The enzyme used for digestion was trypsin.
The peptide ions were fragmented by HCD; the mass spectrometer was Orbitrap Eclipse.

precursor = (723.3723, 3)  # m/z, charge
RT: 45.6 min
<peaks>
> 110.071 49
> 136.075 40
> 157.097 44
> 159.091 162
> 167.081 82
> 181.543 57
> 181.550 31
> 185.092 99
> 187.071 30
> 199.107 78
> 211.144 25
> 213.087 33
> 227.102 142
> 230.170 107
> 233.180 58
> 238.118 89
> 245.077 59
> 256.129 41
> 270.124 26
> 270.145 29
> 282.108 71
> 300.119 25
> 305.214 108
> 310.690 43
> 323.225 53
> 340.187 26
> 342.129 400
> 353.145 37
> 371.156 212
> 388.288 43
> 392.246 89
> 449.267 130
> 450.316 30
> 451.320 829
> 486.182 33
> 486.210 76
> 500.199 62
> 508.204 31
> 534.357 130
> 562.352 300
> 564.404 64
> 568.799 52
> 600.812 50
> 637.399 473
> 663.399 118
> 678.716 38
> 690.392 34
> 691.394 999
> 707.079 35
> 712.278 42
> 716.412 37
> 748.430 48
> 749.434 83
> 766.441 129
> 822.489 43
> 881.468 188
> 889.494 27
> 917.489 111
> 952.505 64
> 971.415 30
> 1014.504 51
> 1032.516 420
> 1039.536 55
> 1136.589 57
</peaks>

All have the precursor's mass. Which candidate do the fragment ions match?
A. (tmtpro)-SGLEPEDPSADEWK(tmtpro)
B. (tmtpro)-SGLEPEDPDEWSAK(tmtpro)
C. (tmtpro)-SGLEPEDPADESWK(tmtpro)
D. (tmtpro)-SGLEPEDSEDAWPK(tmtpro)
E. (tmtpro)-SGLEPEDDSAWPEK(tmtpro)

A. Matches among the b and y ions: 14 for A, 10 for B, 11 for C, 9 for D and 9 for E.

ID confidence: secure
Peak assignments: {"691.394": "b4", "451.320": "y1", "637.399": "y2", "1032.516": "b7", "342.129": "int PED", "562.352": "b3", "371.156": "int DPSA", "881.468": "y4", "159.091": "imm(W)", "227.102": "int EP", "449.267": "b2", "534.357": "a3", "766.441": "y3", "663.399": "a4", "917.489": "b6", "305.214": "intact tag", "185.092": "int PS", "238.118": "int PSA-H2O", "392.246": "b1", "167.081": "int PS-H2O", "199.107": "int EP-CO", "282.108": "int DPS-H2O", "952.505": "y5", "500.199": "int PSADE", "245.077": "int ED", "1136.589": "y7", "1039.536": "y6", "568.799": "y7²⁺", "1014.504": "b7-H2O", "748.430": "y3-H2O", "157.097": "int PS-CO", "310.690": "y2-NH3²⁺", "256.129": "int PSA", "213.087": "int DP", "187.071": "int AD", "889.494": "a6", "340.187": "int LEP", "300.119": "int DPS"}